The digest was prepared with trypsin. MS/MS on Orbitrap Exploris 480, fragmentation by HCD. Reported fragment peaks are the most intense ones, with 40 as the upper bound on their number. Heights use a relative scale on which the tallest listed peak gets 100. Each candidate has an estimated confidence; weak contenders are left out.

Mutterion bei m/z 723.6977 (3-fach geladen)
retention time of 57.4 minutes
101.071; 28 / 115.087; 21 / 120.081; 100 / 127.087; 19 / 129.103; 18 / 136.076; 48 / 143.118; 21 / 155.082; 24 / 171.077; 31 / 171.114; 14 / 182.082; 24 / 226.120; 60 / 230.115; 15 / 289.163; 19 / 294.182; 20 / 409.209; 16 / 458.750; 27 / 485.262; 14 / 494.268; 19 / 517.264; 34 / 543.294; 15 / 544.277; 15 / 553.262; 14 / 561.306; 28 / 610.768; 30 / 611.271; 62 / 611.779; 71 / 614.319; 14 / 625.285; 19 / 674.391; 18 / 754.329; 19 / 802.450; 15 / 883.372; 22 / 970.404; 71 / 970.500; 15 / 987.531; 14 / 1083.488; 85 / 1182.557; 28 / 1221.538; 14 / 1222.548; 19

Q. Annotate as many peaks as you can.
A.
- 294.182: y2 +FK
- 409.209: y3 +D
- 625.285: y5 +TD
- 754.329: y6 +E
- 883.372: y7 +E
- 970.404: y8 +S
- 1083.488: y9 +L
- 1182.557: y10 +V
- 230.115: b2 +QT
- 561.306: b5 +FLA
- 674.391: b6 +L
- 802.450: b7 +Q
- 987.531: b9 +NA
- 129.103: y1-H2O
- 543.294: b5-H2O
- 544.277: b5-NH3
- 101.071: a1
- 143.118: int AV-CO
- 171.114: int AV
- 120.081: immonium F

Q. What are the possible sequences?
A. QTFLALQNAVLSEETDDFK, probability 0.99

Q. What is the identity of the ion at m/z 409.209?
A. Identity of m/z 409.209: y3 - the last 3 residues (DFK), charge 1+.

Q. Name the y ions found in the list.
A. y2, y3, y5, y6, y7, y8, y9 and y10.